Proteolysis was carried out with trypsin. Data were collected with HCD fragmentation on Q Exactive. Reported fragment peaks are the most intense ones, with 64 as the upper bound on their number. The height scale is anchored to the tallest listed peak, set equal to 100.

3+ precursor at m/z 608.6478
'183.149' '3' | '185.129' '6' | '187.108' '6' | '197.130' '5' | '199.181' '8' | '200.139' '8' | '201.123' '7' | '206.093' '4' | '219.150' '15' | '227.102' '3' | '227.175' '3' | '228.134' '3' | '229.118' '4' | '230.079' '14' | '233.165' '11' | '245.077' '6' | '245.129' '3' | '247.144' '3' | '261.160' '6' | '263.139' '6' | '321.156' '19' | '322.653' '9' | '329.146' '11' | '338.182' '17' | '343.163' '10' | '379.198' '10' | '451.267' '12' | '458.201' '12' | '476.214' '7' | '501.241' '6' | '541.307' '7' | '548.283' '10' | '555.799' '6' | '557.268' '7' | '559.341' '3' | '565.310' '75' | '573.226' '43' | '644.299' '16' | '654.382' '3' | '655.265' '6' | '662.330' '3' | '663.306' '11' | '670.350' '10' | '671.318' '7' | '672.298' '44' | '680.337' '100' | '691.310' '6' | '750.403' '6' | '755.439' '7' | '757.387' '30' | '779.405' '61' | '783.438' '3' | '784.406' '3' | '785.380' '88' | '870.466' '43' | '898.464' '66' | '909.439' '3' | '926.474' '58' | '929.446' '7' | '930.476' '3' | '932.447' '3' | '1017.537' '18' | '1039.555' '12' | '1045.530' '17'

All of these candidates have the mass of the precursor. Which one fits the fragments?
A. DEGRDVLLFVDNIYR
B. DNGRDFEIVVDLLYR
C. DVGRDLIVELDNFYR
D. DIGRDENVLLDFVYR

Choice A, DEGRDVLLFVDNIYR.

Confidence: 99%
Assigned peaks:
int LL-CO 199.181
int NI-CO 200.139
int FV-CO 219.150
int LL 227.175
int NI 228.134
int DN 230.079
int LF-CO 233.165
b2 245.077
int FV 247.144
int LF 261.160
y2-NH3 321.156
int VDN 329.146
y2 338.182
int DNI 343.163
y3 451.267
b4 458.201
int FVDN 476.214
y4-NH3 548.283
y4 565.310
b5 573.226
a6 644.299
b6-NH3 655.265
y5-H2O 662.330
y5-NH3 663.306
b6 672.298
y5 680.337
a7 757.387
y6 779.405
b7 785.380
a8 870.466
b8 898.464
y7-NH3 909.439
y7 926.474
a9 1017.537
y8 1039.555
b9 1045.530